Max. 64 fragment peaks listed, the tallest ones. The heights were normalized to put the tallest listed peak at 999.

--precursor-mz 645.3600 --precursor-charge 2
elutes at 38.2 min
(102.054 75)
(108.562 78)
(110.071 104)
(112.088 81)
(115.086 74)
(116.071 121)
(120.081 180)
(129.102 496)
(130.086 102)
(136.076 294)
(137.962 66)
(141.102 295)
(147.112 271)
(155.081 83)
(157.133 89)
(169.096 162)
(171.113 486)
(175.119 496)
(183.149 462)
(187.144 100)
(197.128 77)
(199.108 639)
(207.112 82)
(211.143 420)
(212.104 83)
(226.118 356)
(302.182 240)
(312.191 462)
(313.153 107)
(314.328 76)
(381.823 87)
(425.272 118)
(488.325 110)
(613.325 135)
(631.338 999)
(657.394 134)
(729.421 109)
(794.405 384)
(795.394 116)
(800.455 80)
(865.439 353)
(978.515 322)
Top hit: TPIIAYPQSATK - firm, 99%
Modifications: none; Elemental formula: C59H96N14O18; Theoretical neutral mass: 1288.7027 Da; Error: +2.1 ppm; Matched intensity: 66%; Protein match: Peptidase M24 domain-containing protein (PTTT1_LOCUS1645, A0A8J9X2G2); Protein positions: 44-55; Order not fixed by the main ion series: T1-P2, P7-T11
Assigned peaks:
m/z 129.102: y1-H2O
m/z 130.086: y1-NH3
m/z 136.076: imm(Y)
m/z 147.112: y1
m/z 171.113: a2
m/z 183.149: int PI-CO
m/z 199.108: b2
m/z 211.143: int PI
m/z 226.118: int PQ
m/z 312.191: b3
m/z 425.272: b4
m/z 613.325: y6-H2O
m/z 631.338: y6
m/z 794.405: y7
m/z 865.439: y8
m/z 978.515: y9

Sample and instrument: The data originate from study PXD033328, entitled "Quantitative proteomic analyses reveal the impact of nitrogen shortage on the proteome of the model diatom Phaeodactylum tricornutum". The analysed material came from Phaeodactylum tricornutum. Experimental condition: strain: Pt1 CCMP2561; material: cells; time: 7 days. Protein digestion was performed with trypsin. Acquisition details: instrument Q Exactive HF, fragmentation HCD.